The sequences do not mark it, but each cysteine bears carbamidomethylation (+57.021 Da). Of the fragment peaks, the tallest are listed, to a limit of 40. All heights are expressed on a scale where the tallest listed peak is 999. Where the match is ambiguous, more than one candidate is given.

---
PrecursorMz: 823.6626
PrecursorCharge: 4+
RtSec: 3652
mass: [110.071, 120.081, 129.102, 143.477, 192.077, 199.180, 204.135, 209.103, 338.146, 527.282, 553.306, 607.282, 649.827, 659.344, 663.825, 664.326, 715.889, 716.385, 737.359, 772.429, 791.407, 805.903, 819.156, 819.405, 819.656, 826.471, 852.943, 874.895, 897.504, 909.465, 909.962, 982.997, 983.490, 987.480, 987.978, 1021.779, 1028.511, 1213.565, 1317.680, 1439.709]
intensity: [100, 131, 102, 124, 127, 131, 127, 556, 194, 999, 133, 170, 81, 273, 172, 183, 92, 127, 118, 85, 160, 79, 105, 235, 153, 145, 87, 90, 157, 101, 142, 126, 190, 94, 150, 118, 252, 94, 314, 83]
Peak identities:
ion	m/z
y2	204.135
y5	527.282
y8	826.471
y9	897.504
y11 2+	553.306
y13	1317.680
y13 2+	659.344
y14 2+	715.889
y15 2+	772.429
y17 2+	909.465
y18 2+	982.997
b2	209.103
b3	338.146
b11	1213.565
b11 2+	607.282
b12 2+	663.825
b13 2+	737.359
b17 2+	987.480
y1-H2O	129.102
p-NH3 4+	819.156
immonium H	110.071
immonium F	120.081
b12 2+ isotope	664.326
y14 2+ isotope	716.385
p-NH3 4+ isotope	819.405
p-NH3 4+ 2nd isotope	819.656
y17 2+ isotope	909.962
y18 2+ isotope	983.490
b17 2+ isotope	987.978
Interpretation: AHESVNKDFGQIFNCLLPDAHASLVPPEGK via the M+1 peak (prob. 90%)
Elemental formula: C146H224N40O45S
Theoretical neutral mass: 3289.6190 Da
Cleavages seen: 13 of 29
Species: Caenorhabditis elegans
Precursor neutral mass: 3290.621 Da (M+1 peak)
Stretches of unproven order: A1-H2, S4-Q11, N14-C15, P18-D19, A20-H21, S23-V25, P26-E28, G29-K30

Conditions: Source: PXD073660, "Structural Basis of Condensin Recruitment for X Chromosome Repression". Sample: Caenorhabditis elegans. Recombinant proteins cross-linked with 0.5 mM BS3, cross-linked bands excised from SDS-PAGE, in-gel trypsin digest; Vanquish Neo with 50 cm µPAC Neo column, 60 min gradient; Orbitrap Ascend DDA, stepped HCD. Sample conditions: treatment: BS3 cross-linking; dose: 0.5 mM BS3; extract: in-gel trypsin digest of cross-linked bands. enzyme=trypsin. What were the spectra measured on? Orbitrap Ascend.